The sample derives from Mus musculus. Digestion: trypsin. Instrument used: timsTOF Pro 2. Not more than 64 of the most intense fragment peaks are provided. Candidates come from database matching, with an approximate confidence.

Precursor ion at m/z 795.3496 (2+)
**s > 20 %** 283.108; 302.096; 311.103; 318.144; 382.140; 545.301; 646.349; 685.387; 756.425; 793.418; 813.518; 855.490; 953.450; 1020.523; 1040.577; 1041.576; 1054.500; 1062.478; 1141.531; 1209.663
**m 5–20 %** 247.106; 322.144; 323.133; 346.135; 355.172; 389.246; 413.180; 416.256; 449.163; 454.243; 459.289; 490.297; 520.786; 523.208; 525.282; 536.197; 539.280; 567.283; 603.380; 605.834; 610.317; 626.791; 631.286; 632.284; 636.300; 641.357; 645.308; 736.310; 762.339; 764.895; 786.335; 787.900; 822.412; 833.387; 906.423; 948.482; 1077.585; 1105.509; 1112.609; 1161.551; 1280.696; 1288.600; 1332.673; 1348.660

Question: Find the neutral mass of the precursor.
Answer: Result 1588.685 Da; calc: (m/z − 1.00728) × 2.

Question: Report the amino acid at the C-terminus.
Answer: Residue: arginine (R).

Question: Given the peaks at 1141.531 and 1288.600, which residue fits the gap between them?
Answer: Gap: 147.069 | Match: phenylalanine (F) | Residue mass: 147.068

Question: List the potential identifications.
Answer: DGEFSTC[Carbamidomethyl]FTELQR (prob. 0.99)

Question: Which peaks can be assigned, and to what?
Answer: b3 302.096; y3 416.256; b4 449.163; b5 536.197; y4 545.301; y10-17(2+) 636.300; y5 646.349; p-18(2+) 786.335; y6 793.418; y7 953.450; y8 1054.500; y9 1141.531; y10 1288.600
Probable co-eluting peptide: M[Oxidation]YAPAWVAPEALQK [z=2] - b2 311.103; b3 382.140; y4 459.289; y6 685.387; b6 736.310; y7 756.425; y8 855.490; y9 1041.576; y10 1112.609; y11 1209.663; y12 1280.696